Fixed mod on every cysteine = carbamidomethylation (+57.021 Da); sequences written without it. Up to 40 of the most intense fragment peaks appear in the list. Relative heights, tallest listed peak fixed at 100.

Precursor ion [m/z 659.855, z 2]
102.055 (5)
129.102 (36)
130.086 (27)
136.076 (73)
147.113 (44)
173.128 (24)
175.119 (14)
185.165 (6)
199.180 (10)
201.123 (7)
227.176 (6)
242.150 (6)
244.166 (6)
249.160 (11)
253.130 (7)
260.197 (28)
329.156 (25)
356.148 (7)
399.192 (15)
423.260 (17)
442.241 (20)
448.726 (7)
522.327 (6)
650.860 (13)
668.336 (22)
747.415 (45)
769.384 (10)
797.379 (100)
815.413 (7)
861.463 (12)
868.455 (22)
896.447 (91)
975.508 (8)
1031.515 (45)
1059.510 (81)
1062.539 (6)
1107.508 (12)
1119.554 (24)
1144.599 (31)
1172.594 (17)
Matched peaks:
147.113,y(1)+ +K
260.197,y(2)+ +I
423.260,y(3)+ +Y
522.327,y(4)+ +V
329.156,b(3)+ +RGD
442.241,b(4)+ +I
668.336,b(6)+ +PE
797.379,b(7)+ +E
399.192,b(7)++
896.447,b(8)+ +V
448.726,b(8)++
1059.510,b(9)+ +Y
1172.594,b(10)+ +I
129.102,y(1)-H2O+
130.086,y(1)-NH3+
769.384,a(7)+
868.455,a(8)+
1031.515,a(9)+
1144.599,a(10)+
102.055,imm E
136.076,imm Y
Assignment: RGDIPEEVYIK
Confidence in the match: 99%
Mods: none | Molecular formula: C59H95N15O19 | Share of listed intensity explained: 76% | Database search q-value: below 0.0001 | Precursor neutral mass: 1317.695 Da | Residues whose order the peaks leave open: R1-D3, P5-E6
Looks chimeric with: SLGSNNPYNVVR (2+), giving y(1)+ 175.119, b(2)+ 201.123, y(6)+ 747.415, y(7)+ 861.463, y(9)+ 1062.539, y(10)+ 1119.554

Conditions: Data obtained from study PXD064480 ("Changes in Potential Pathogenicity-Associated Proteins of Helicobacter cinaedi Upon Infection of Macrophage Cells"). Material from Helicobacter cinaedi CCUG 18818 = ATCC BAA-847 was analysed. Proteome of Helicobacter cinaedi strain BAA-847 was profiled under standard culture conditions and after 24 h infection of M1-type macrophages derived from donor blood, to find proteins linked to pathogenicity and foam cell formation. Recorded for this sample: strain: ATCC BAA-847. Digestion protease: trypsin. Measurements were performed with Q Exactive HF as the instrument.